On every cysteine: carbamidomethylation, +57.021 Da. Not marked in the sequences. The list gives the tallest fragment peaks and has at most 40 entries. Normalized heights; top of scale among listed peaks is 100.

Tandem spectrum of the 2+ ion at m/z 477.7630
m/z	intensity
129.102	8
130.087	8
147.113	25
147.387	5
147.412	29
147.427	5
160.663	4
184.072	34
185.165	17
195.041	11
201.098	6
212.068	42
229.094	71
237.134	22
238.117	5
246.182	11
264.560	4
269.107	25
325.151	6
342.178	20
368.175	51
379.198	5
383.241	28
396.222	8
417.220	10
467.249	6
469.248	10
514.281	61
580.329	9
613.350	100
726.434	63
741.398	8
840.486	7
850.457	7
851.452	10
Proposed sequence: NNLVMHVK, very high
Modifications: none
Calculated monoisotopic mass: 953.5117 Da
Error: -0.2 ppm
Bonds covered: 6 of 7
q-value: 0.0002
Ions assigned:
129.102	8	y1-H2O
130.087	8	y1-NH3
147.113	25	y1
147.387	5	unknown
147.412	29	unknown
147.427	5	unknown
160.663	4	unknown
184.072	34	unknown
185.165	17	unknown
195.041	11	unknown
201.098	6	a2
212.068	42	b2-NH3
229.094	71	b2
237.134	22	int HV
238.117	5	unknown
246.182	11	y2
264.560	4	unknown
269.107	25	int MH
325.151	6	b3-NH3
342.178	20	b3
368.175	51	int VMH
379.198	5	unknown
383.241	28	y3
396.222	8	unknown
417.220	10	unknown
467.249	6	unknown
469.248	10	p-NH3(2+)
514.281	61	y4
580.329	9	unknown
613.350	100	y5
726.434	63	y6
741.398	8	unknown
840.486	7	unknown
850.457	7	unknown
851.452	10	unknown

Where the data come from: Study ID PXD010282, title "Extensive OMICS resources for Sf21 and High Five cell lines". Species in the dataset: Spodoptera frugiperda and Trichoplusia ni. The sample: strain: High Five; material: cells; extract: tryptic peptides, high pH reversed-phase prefractionated; method: MaxQuant Andromeda peak list, HCD FTMS. Protease: trypsin. These are deconvoluted peaks, so an ion of higher charge, the precursor included, can appear at its 1+ m/z.